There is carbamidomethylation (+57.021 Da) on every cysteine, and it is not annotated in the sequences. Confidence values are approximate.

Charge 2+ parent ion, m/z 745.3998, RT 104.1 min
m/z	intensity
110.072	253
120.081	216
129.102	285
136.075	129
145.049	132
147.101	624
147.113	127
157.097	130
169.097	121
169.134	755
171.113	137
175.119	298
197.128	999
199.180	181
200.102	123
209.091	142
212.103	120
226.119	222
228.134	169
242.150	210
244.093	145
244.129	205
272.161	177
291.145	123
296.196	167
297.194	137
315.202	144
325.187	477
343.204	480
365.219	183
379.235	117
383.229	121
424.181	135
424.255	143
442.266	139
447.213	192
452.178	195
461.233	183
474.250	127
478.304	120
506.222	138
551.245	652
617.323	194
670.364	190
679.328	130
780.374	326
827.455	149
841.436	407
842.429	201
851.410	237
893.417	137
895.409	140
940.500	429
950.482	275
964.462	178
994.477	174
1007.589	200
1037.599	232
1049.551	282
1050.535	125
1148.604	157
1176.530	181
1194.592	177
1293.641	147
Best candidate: PVVSIVDYGVGADAK - 99%
PTMs: none
Molecular formula: C67H108N16O22
Calculated mass: 1488.7824 Da
Mass error: +1.8 ppm
Cleavages seen: 9 of 14
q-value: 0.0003
Fragment ions:
129.10 y1-H2O
136.08 immonium Y
147.11 y1
169.13 a2
197.13 b2
228.13 internal VGA
244.09 internal GAD
296.20 b3
365.22 b4-H2O
383.23 b4
461.23 y5
478.30 b5-H2O
617.32 y7
780.37 y8
895.41 y9
994.48 y10
1194.59 y12

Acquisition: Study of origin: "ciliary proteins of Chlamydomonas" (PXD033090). The material is from Chlamydomonas reinhardtii. Conditions of this sample: strain: 21gr (CC-1690, mt+); genotype: wild type; material: cilia. Protease for the digest: trypsin. The instrument in this experiment was Q Exactive HF; ions were fragmented by HCD.